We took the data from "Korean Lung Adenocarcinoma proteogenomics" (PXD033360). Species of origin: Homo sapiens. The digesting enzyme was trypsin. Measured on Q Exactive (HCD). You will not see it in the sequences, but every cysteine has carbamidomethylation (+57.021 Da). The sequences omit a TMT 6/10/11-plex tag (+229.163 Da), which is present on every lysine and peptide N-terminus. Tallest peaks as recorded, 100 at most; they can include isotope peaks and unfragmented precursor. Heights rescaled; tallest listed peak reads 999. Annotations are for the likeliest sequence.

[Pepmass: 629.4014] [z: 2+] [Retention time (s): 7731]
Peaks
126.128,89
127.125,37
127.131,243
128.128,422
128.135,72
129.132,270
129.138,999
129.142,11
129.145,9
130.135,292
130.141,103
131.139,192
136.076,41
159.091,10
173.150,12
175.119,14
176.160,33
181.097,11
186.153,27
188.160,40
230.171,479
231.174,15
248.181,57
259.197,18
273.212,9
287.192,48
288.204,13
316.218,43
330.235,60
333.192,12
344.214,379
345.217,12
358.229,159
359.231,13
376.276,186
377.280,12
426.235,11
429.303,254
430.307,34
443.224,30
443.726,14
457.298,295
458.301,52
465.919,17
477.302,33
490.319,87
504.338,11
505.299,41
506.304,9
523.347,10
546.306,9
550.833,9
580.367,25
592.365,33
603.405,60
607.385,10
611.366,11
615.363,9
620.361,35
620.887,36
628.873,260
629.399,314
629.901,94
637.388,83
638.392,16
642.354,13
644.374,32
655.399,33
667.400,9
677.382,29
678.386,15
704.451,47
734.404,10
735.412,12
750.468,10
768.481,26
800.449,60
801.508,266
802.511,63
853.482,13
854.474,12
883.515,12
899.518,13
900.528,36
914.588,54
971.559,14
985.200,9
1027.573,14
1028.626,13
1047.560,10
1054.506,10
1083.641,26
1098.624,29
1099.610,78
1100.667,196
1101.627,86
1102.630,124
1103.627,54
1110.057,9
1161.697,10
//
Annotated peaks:
376.28	y1
490.32	y2
603.41	y3
704.45	y4
801.51	y5
914.59	y6
344.21	b1
457.30	b2
655.40	b4
768.48	b5
637.39	b4-H2O
750.47	b5-H2O
316.22	a1
429.30	a2
620.89	parent-NH3++
629.40	parent++
426.24	internal PTIN
230.17	cleaved tag
126.13	reporter ion
127.13	reporter ion
127.13	reporter ion
128.13	reporter ion
128.14	reporter ion
129.13	reporter ion
129.14	reporter ion
129.14	reporter ion
129.15	reporter ion
130.14	reporter ion
130.14	reporter ion
131.14	reporter ion
231.17	cleaved tag iso1
345.22	b1 iso1
377.28	y1 iso1
430.31	a2 iso1
458.30	b2 iso1
629.90	parent++ iso1
638.39	b4-H2O iso1
802.51	y5 iso1
Ranked matches:
1. NLPTINK - 99%
Molecular formula: C51[13C]8H102N12[15N]2O15 | Error: +1.9 ppm | Matched intensity: 73% | Measured neutral mass: 1256.788 Da